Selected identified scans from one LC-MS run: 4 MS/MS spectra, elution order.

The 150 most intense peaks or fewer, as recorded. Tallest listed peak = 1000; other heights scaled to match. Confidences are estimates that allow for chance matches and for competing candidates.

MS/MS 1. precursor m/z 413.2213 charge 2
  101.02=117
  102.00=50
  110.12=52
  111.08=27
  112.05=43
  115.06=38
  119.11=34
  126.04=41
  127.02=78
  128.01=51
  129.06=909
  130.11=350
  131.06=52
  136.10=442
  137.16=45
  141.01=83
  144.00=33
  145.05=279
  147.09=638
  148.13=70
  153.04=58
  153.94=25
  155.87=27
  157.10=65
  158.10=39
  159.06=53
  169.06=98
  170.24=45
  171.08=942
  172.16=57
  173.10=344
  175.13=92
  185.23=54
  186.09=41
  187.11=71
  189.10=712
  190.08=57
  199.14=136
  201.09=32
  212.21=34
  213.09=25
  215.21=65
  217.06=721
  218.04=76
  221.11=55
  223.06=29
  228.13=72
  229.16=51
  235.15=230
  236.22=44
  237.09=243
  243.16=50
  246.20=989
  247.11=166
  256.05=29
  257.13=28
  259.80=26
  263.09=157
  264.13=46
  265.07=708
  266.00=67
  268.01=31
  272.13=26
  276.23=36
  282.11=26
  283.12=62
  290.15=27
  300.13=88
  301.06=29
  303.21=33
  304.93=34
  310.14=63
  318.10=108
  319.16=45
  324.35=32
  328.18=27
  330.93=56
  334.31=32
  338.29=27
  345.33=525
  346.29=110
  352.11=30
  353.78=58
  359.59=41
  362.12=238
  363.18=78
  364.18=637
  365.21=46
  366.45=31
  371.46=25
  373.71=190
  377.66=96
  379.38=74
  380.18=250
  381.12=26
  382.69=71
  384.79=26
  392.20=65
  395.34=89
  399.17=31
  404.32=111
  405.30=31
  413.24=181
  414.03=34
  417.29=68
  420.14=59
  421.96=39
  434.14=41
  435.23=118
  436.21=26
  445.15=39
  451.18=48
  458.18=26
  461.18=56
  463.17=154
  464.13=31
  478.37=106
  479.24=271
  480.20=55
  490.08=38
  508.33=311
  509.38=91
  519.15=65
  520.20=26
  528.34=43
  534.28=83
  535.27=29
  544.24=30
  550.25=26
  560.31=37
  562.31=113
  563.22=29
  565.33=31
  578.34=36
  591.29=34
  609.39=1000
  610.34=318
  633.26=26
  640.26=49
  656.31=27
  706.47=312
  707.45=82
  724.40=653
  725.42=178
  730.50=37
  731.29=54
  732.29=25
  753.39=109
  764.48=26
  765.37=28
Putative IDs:
* TDTYVVK [0.99]
Formula: C37H60N8O13
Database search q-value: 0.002
Protein's organism: Ruminiclostridium cellulolyticum
Peptide ends: one end was not made by the enzyme
Residues whose order the peaks leave open: none
Marked peaks: y1 at 147.09, y2 at 246.20, y3 at 345.33, y4 at 508.33, y5 at 609.39, y6 at 724.40, b2 at 217.06, b3 at 318.10, y1-H2O at 129.06, b2-H2O at 199.14, b3-H2O at 300.13, b4-H2O at 463.17, b5-H2O at 562.31, a2 at 189.10, a3 at 290.15, precursor-H2O++ at 404.32, imm(Y) at 136.10, b4-H2O M+1 at 464.13, y4 M+1 at 509.38, b5-H2O M+1 at 563.22, y5 M+1 at 610.34, y6 M+1 at 725.42

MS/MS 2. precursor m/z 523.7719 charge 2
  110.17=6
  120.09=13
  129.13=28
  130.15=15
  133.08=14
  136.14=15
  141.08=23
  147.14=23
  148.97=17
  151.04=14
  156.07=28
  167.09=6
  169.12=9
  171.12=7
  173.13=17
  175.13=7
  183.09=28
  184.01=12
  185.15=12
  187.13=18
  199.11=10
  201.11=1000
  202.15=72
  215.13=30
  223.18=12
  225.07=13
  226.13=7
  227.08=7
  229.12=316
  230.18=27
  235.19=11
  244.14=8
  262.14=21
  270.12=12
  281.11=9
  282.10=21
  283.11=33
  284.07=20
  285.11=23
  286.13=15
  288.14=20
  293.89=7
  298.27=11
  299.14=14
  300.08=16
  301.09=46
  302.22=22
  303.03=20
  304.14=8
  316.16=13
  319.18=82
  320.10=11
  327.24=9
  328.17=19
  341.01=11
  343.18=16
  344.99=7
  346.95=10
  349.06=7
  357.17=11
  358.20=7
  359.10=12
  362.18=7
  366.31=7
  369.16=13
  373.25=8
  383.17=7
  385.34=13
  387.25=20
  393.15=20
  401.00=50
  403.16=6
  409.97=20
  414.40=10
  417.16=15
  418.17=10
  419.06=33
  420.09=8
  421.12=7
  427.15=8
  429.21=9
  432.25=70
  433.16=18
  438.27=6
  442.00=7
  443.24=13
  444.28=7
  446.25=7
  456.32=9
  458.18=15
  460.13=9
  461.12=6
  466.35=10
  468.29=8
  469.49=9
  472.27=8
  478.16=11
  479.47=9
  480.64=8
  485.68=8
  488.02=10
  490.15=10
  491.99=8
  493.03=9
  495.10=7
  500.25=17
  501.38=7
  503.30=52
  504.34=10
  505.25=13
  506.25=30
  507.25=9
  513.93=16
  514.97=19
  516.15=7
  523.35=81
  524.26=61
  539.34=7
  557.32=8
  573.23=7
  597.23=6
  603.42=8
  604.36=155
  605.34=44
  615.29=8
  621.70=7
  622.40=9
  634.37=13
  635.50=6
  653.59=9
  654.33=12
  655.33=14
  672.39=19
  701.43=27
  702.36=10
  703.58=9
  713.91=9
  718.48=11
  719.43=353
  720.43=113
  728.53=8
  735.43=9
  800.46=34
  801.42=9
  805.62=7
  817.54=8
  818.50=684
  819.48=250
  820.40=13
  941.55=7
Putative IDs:
* DIVDTALGN[Deamidated]K [0.99]
Formula: C44H75N11O18
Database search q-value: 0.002
Protein's organism: Ruminiclostridium cellulolyticum
Residues whose order the peaks leave open: D1-I2
Marked peaks: y1 at 147.14, y2 at 262.14, y3 at 319.18, y4 at 432.25, y5 at 503.30, y6 at 604.36, y7 at 719.43, y8 at 818.50, y8++ at 409.97, b2 at 229.12, y1-H2O at 129.13, y3-H2O at 301.09, y7-H2O at 701.43, y8-H2O at 800.46, a2 at 201.11, y4 M+1 at 433.16, y5 M+1 at 504.34, y6 M+1 at 605.34, y7-H2O M+1 at 702.36, y7 M+1 at 720.43, y8-H2O M+1 at 801.42, y8 M+1 at 819.48

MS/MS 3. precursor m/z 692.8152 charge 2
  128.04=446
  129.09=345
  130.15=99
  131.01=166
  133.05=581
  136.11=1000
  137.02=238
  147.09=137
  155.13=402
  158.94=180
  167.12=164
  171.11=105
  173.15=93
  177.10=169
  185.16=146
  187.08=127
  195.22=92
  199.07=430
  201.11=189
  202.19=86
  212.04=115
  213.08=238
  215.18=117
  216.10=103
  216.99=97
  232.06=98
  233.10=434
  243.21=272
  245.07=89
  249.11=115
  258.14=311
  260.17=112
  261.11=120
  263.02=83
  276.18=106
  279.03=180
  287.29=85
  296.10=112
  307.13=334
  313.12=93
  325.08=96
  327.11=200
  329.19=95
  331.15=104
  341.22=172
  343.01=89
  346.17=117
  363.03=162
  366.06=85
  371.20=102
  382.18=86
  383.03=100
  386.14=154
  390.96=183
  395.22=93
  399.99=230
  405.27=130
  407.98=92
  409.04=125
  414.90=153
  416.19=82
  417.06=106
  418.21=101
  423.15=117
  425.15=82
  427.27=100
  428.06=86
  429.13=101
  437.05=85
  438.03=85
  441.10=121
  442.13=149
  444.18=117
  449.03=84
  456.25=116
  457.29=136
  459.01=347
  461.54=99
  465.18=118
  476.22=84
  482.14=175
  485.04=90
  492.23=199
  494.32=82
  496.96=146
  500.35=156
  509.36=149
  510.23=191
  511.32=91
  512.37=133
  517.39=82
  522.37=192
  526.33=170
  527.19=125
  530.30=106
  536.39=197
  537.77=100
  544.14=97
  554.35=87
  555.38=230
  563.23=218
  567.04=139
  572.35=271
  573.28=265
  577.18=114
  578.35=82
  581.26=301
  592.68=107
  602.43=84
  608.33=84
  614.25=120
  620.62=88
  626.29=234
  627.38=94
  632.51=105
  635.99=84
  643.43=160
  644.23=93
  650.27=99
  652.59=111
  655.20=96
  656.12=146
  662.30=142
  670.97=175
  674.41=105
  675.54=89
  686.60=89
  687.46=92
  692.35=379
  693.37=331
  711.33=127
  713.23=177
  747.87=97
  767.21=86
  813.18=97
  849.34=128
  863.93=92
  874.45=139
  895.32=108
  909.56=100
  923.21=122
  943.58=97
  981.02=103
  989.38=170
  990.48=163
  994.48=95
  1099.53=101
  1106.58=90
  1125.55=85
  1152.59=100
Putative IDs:
* SAVSNIASGSDYVD [0.99]
Formula: C57H89N15O25
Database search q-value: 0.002
Protein's organism: Ruminiclostridium cellulolyticum
Peptide ends: one end was not made by the enzyme
Residues whose order the peaks leave open: S1-A2, S4-N5, G9-S10, V13-D14
Marked peaks: y2 at 233.10, y6 at 655.20, y8 at 813.18, b2 at 158.94, b3 at 258.14, b5 at 459.01, b6 at 572.35, b7 at 643.43, b10 at 874.45, b11 at 989.38, b12 at 1152.59, b4-H2O at 327.11, b5-NH3 at 442.13, b6-H2O at 554.35, a2 at 131.01, imm(Y) at 136.11

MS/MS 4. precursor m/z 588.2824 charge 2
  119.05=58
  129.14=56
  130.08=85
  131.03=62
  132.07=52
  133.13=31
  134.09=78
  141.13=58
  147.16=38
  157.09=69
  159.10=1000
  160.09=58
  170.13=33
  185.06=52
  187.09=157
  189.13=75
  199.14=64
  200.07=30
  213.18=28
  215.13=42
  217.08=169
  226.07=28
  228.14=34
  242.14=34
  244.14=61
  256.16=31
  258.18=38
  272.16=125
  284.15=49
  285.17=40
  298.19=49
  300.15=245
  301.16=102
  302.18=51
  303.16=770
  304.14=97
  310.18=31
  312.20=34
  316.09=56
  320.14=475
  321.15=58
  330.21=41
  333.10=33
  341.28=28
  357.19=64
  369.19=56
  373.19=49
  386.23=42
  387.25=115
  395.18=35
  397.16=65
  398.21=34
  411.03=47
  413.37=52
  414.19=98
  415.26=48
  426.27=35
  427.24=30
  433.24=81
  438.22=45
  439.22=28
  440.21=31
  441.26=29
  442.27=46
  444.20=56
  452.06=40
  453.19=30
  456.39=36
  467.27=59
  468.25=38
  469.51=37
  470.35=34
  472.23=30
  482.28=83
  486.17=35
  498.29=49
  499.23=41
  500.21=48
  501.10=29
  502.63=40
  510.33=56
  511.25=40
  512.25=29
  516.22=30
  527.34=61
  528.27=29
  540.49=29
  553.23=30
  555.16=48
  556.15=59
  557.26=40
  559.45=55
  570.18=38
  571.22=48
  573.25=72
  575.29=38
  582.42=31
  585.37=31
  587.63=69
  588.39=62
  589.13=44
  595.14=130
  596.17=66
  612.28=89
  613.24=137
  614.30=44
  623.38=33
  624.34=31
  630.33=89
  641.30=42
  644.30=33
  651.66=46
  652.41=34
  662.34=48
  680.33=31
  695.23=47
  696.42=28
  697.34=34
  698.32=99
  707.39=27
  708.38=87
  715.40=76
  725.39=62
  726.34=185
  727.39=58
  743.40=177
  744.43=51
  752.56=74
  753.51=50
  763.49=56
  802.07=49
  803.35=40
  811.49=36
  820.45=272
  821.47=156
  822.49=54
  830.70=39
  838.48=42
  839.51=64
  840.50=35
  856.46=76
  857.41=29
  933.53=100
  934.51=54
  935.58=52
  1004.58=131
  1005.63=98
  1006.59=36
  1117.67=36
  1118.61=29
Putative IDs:
* SELNEGIIWD [0.99]
Formula: C52H78N12O19
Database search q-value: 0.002
Protein's organism: Ruminiclostridium cellulolyticum
Peptide ends: one end was not made by the enzyme
Residues whose order the peaks leave open: S1-E2
Marked peaks: y1 at 134.09, y2 at 320.14, y3 at 433.24, b2 at 217.08, b3 at 330.21, b4 at 444.20, b5 at 573.25, b6 at 630.33, b7 at 743.40, b8 at 856.46, y2-NH3 at 303.16, b2-H2O at 199.14, b3-H2O at 312.20, b4-H2O at 426.27, b6-H2O at 612.28, b6-NH3 at 613.24, b7-H2O at 725.39, b7-NH3 at 726.34, b8-H2O at 838.48, a2 at 189.13, imm(W) at 159.10, b6-NH3 M+1 at 614.30, b7-NH3 M+1 at 727.39, b7 M+1 at 744.43, b8 M+1 at 857.41

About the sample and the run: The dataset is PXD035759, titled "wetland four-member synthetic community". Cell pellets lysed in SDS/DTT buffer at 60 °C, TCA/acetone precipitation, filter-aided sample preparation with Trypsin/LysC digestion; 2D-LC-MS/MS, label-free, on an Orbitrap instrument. Conditions of this sample: organism: Ruminiclostridium cellulolyticum + Desulfovibrio vulgaris + Methanospirillum hungatei + Methanosaeta concilii; strain: H10 + Hildenborough + JF-1 + GP6; material: cells (quad-culture cell pellet); medium: modified VM medium with 10 g/L cellulose. Digestion of the proteins employed trypsin. Acquisition details: instrument LTQ Orbitrap Elite, fragmentation HCD. MS2 resolution: low (0.5 m/z tolerance).